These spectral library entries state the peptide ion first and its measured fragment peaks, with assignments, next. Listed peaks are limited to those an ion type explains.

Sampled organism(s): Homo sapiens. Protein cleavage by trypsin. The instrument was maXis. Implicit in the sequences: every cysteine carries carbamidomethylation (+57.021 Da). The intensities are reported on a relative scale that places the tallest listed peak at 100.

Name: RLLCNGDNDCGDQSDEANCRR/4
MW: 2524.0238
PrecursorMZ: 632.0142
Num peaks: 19
355.285 9 a3
383.278 39 b3
543.312 22 b4
588.265 8 y4-NH3
625.756 18 y10 2+
657.348 10 b5
714.375 6 b6
734.290 27 y12 2+
805.359 7 y6
829.399 34 b7
848.827 5 y14 2+
920.396 6 y7
943.433 6 b8
1007.431 12 y8
1118.460 19 y9-NH3
1135.487 54 y9
1233.509 9 y10-NH3
1307.542 100 y11
1582.598 20 y13
Probability correct: 99%